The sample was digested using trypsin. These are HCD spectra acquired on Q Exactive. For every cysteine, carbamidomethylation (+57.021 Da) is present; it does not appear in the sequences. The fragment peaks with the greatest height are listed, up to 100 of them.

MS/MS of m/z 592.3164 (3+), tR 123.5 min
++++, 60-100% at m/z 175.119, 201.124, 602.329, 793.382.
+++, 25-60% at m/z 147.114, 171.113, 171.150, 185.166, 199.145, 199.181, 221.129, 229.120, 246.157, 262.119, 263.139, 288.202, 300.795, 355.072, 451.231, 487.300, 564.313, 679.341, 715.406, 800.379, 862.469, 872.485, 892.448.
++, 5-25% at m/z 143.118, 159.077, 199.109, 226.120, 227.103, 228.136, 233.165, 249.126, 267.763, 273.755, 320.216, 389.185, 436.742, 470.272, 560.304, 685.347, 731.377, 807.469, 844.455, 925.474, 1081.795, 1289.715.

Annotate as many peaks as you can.
m/z 175.119: y1
m/z 246.157: y2
m/z 487.300: y4
m/z 602.329: y5
m/z 715.406: y6
m/z 862.469: y7
m/z 229.120: b2
m/z 685.347: b7
m/z 800.379: b8
m/z 470.272: y4-NH3
m/z 844.455: y7-H2O
m/z 201.124: a2

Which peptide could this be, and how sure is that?
DLVDKGGDIFLDQLAR
Confidence: secure

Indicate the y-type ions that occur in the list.
y1, y2, y4, y5, y6 and y7.

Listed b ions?
b2, b7 and b8.

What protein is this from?
E3 ubiquitin-protein ligase (Hectd1, D3ZLS5), residues 602 to 617.

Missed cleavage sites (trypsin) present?
1, after K5.